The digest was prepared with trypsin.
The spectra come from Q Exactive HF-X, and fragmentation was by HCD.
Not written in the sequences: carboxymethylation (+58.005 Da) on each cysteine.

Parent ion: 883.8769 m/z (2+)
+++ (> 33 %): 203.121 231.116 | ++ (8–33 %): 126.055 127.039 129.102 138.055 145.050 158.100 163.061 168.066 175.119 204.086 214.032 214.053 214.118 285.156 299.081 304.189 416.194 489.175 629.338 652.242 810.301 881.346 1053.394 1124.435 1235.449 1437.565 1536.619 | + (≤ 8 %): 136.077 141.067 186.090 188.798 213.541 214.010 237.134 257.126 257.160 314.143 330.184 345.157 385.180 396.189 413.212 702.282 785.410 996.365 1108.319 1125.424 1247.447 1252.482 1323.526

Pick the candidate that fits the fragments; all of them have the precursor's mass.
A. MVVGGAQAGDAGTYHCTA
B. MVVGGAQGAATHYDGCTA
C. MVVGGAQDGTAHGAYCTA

A. Matching the b and y ions to the spectrum gives 13 for A, 8 for B and 7 for C.

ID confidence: 99%
Interpreted peaks: 203.121 (a2+); 231.116 (b2+); 1437.565 (y15+); 1053.394 (y10+); 881.346 (y8+); 1124.435 (y11+); 489.175 (y4+); 810.301 (y7+); 1536.619 (y16+); 1235.449 (y12-NH3+); 285.156 (internal VGGA); 214.118 (internal VGG); 299.081 (internal HC); 652.242 (y5+); 330.184 (b3+); 314.143 (internal GGAQ); 136.077 (imm. Y); 996.365 (y9+); 1323.526 (y13+); 1252.482 (y12+); 257.126 (internal GAQ)